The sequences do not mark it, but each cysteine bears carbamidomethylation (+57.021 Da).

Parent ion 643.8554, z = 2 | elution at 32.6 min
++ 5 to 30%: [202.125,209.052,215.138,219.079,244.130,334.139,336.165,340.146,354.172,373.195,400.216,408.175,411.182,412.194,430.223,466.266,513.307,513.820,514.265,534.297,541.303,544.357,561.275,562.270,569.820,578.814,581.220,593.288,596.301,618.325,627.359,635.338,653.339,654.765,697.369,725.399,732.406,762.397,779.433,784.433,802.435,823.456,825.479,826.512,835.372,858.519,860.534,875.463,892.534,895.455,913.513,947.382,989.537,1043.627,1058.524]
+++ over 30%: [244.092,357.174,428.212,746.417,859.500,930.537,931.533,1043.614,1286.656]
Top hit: NEIAISDQLRK - secure
Modifications: none | Monoisotopic mass: 1285.6990 Da | Explained intensity: 41% | Bonds covered: 5 of 10 | Neutral mass: 1285.696 Da
Explained peaks:
746.417: y6
859.500: y7
428.212: b4
357.174: b3
244.092: b2
930.537: y8
544.357: y4
913.513: y8-NH3
1043.627: y9
513.307: y9-H2O 2+
411.182: b4-NH3
635.338: precursor-NH3 2+
340.146: b3-NH3
400.216: a4
541.303: b5

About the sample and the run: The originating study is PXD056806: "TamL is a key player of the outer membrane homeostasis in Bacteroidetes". Taxon: Flavobacterium johnsoniae. Experimental condition: medium: CYE medium. Proteins were digested with trypsin. Measurements were performed with timsTOF Pro as the instrument.